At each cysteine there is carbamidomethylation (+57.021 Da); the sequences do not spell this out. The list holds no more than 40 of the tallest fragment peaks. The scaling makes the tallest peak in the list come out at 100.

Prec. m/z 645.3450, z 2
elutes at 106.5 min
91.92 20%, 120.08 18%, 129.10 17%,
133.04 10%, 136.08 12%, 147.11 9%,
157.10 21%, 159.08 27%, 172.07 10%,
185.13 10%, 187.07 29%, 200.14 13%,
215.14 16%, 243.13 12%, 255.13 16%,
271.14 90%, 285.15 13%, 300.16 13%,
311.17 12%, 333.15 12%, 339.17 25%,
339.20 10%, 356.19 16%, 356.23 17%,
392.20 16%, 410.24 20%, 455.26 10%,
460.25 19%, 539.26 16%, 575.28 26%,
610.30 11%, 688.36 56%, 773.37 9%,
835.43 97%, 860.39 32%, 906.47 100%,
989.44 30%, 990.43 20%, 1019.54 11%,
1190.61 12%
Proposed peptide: VGNLAFLDVT[Formyl]GR
Confidence in the match: 0.85
Mods: formylation on T10; Monoisotopic mass: 1288.6776 Da; Cleavages seen: 8 of 11; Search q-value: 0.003; Residues the ladder does not order: V9-R12
Matched peaks: 460.25 is y4, 575.28 is y5, 688.36 is y6, 835.43 is y7, 906.47 is y8, 1019.54 is y9, 1190.61 is y11, 157.10 is b2, 271.14 is b3, 455.26 is b5, 129.10 is a2, 159.08 is int. T[Formyl]G-CO, 172.07 is int. GN, 185.13 is int. LA, 187.07 is int. T[Formyl]G, 285.15 is int. GNL, 356.19 is int. GNLA, 120.08 is F immonium

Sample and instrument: Digestion protease: trypsin. Instrument: Q Exactive (fragmentation by HCD).